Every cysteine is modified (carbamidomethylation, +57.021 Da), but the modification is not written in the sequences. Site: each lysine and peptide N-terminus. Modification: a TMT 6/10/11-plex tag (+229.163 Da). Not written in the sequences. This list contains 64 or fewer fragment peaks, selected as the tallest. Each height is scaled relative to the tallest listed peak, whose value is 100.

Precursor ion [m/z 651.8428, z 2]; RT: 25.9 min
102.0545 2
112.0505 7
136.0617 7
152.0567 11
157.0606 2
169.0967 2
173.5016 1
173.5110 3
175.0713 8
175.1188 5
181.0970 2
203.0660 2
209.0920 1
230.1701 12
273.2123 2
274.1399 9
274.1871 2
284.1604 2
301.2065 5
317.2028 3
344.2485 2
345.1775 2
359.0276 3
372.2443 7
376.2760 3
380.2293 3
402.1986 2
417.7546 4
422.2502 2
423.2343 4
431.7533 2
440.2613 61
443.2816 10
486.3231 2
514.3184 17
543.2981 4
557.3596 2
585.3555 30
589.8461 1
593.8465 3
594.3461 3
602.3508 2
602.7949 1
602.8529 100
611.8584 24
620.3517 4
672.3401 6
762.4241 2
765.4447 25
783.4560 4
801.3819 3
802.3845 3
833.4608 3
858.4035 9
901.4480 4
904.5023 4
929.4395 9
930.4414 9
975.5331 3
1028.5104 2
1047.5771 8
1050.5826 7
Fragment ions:
mz,ion
175.1188,y1+
440.2613,y4+
301.2065,b1+
372.2443,b2+
443.2816,b3+
514.3184,b4+
585.3555,b5+
422.2502,y4-H2O+
423.2343,y4-NH3+
620.3517,y6-H3PO4+
762.4241,y8-H3PO4+
833.4608,y9-H3PO4+
904.5023,y10-H3PO4+
765.4447,b7-H3PO4+
273.2123,a1+
344.2485,a2+
486.3231,a4+
557.3596,a5+
602.8529,prec-H3PO4++
169.0967,int AP
230.1701,intact tag
Proposed peptide: AAAAAPT(+79.97)PPAR
Confidence: 99%
Alternatives: -
Modifications: phosphorylation on T7 | Elemental formula: C51[13C]4H93N15[15N]O18P | Monoisotopic mass: 1301.6696 Da | Explained intensity: 62% | Bonds covered: 7 of 10 | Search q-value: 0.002 | Protein match: Serine/arginine repetitive matrix protein 3 (SRRM3, A6NNA2) | Residues: 349-359 | Organism: Homo sapiens | Measured neutral mass: 1301.671 Da

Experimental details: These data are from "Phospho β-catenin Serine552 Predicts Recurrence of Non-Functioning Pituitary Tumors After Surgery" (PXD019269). Sample origin: Homo sapiens. Experimental condition: material: pituitary tumour tissue; clinical group: non-functioning pituitary tumour; extract: TiO2 phosphopeptide enrichment; tmt channels: non-invasive/non-recurrent (126), invasive (127, 129), recurrent (130); fraction: bRPLC fraction 7. Proteolytic enzyme: trypsin. The peptide ions were fragmented by HCD; the mass spectrometer was LTQ Orbitrap.